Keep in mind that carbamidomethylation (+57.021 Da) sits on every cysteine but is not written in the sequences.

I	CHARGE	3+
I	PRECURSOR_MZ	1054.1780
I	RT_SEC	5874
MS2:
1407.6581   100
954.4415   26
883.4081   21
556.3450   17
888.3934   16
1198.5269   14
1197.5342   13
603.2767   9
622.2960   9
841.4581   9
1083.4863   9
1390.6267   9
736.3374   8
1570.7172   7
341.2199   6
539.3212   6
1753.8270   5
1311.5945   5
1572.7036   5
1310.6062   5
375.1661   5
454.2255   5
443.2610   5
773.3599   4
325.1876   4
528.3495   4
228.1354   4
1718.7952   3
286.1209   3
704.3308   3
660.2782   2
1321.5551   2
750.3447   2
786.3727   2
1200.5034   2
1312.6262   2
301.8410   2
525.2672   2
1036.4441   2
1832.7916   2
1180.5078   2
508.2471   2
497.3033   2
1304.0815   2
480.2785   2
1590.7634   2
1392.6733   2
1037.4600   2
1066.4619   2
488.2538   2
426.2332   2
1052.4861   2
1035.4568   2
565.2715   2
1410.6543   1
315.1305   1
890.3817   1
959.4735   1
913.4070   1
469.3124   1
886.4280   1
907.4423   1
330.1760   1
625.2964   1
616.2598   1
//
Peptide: SKNLLPGMPNYLDFYPLNEAFNGGGFER (confidence 99%)
PTMs: none
Precursor error: -0.1 ppm
Matched intensity: 79%
Cleavages seen: 16 of 27
Source protein: alpha-amylase (SMACR_03618, A0A8S9A1M9)
Organism: Sordaria macrospora
Residues the ladder does not order: S1-N3, P6-M8, P9-L12, D13-F14, G25-R28
Annotation: 508.2471 = y4, 565.2715 = y5, 622.2960 = y6, 736.3374 = y7, 883.4081 = y8, 954.4415 = y9, 1083.4863 = y10, 1197.5342 = y11, 1310.6062 = y12, 1407.6581 = y13, 704.3308 = y13^2, 1570.7172 = y14, 1832.7916 = y16, 330.1760 = b3, 443.2610 = b4, 556.3450 = b5, 841.4581 = b8, 1753.8270 = b15, 1066.4619 = y10-NH3, 1180.5078 = y11-NH3, 1390.6267 = y13-NH3, 426.2332 = b4-NH3, 539.3212 = b5-NH3, 528.3495 = a5, 228.1354 = NL internal, 286.1209 = PGM internal, 315.1305 = NEA internal, 325.1876 = PLN internal, 341.2199 = NLL internal, 375.1661 = PNY internal, 454.2255 = PLNE internal, 469.3124 = KNLL internal, 525.2672 = PLNEA internal, 603.2767 = PNYLD internal, 660.2782 = PGMPNY internal, 750.3447 = PNYLDF internal

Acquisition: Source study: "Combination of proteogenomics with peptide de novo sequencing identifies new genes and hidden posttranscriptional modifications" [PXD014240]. The sample derives from Sordaria macrospora. The sample: strain: R19027 (wild type); genotype: wild type; genome: PRJNA391581; material: mycelium; time: 7 days; medium: BMM liquid medium; method: trypsin digestion, pH 8. enzyme=trypsin.